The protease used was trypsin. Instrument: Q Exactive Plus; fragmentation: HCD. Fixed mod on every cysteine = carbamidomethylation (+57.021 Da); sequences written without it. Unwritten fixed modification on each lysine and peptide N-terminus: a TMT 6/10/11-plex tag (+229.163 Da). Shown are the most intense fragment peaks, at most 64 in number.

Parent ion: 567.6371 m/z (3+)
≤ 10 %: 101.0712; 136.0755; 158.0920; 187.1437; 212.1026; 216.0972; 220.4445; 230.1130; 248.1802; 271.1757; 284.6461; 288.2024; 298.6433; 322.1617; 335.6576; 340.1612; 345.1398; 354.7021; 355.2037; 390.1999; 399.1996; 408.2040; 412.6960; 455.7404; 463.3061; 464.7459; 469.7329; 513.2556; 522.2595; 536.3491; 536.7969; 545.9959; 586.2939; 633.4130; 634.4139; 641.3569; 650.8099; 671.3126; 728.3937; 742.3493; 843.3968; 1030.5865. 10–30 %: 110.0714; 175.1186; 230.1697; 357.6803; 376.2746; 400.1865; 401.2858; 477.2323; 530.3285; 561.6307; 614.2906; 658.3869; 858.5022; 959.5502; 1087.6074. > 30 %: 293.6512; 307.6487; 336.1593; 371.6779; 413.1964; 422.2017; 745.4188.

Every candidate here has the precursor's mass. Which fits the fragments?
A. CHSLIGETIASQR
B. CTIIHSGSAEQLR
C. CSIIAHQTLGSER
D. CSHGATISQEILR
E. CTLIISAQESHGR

D, which is CSHGATISQEILR. b and y ions matched to peaks: 5 for A, 3 for B, 3 for C, 23 for D and 2 for E.

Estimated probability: 99%
Peaks accounted for:
101.0712  imm. Q
110.0714  imm. H
158.0920  y1-17
175.1186  y1
212.1026  internal-GAT-18
216.0972  internal-SQ
230.1130  internal-GAT
230.1697  cleaved tag
271.1757  y2-17
288.2024  y2
298.6433  b3-18^2+
307.6487  b3^2+
336.1593  b4^2+
345.1398  internal-SQE
371.6779  b5^2+
390.1999  b1
401.2858  y3
413.1964  b6-18^2+
422.2017  b6^2+
477.2323  b2
513.2556  b8-18^2+
522.2595  b8^2+
530.3285  y4
561.6307  p-18^3+
586.2939  b9^2+
614.2906  b3
641.3569  y5-17
650.8099  b10^2+
658.3869  y5
671.3126  b4
728.3937  y6-17
742.3493  b5
745.4188  y6
843.3968  b6
858.5022  y7
959.5502  y8
1030.5865  y9
1087.6074  y10